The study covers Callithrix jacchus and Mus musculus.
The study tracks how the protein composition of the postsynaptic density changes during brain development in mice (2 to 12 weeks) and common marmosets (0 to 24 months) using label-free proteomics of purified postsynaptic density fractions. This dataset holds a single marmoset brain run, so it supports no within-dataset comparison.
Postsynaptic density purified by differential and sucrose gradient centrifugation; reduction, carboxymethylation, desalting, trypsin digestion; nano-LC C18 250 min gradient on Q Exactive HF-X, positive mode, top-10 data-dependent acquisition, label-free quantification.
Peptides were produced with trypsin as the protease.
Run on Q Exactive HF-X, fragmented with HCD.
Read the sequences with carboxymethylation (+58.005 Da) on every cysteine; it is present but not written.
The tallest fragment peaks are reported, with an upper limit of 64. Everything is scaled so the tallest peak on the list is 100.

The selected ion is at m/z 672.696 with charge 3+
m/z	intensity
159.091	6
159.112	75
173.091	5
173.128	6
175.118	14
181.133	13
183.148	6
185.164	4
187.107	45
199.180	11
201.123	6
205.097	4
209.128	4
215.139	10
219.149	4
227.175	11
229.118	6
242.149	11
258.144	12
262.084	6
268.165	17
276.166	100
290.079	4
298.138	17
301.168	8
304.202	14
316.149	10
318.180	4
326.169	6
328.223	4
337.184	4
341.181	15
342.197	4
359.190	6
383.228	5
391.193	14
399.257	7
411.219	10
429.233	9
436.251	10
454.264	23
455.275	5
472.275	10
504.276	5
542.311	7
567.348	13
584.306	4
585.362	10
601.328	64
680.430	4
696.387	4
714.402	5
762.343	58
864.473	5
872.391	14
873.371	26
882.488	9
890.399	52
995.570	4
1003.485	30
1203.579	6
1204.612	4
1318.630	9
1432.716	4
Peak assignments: a2 at 159.112, int(AT) at 173.091, int(SL-CO) at 173.128, y1 at 175.118, b2 at 187.107, int(LI-CO) at 199.180, int(SL) at 201.123, int(TL) at 215.139, int(LI) at 227.175, int(LD) at 229.118, int(LQ) at 242.149, b3 at 258.144, int(QC-CO) at 262.084, y2 at 276.166, int(QC) at 290.079, int(LDS-H2O) at 298.138, y5++ at 301.168, int(LDS) at 316.149, int(PID) at 326.169, int(TLI) at 328.223, b4-H2O at 341.181, b4 at 359.190, y3 at 391.193, int(ATLI) at 399.257, int(ILDS) at 429.233, b5-H2O at 454.264, b5 at 472.275, y4 at 504.276, b6-H2O at 567.348, y5-NH3 at 584.306, b6 at 585.362, y5 at 601.328, b7-H2O at 680.430, y6 at 762.343, y7-H2O at 872.391, y7-NH3 at 873.371, b9-H2O at 882.488, y7 at 890.399, b10-H2O at 995.570, y8 at 1003.485, y11 at 1318.630
Hits:
1. SVATLILDSLLQCPIDTR (tentative, 50%)
2. SVATLILDSLIQCPIDTR (tentative, 50%)
Mass alone cannot separate the I and L versions.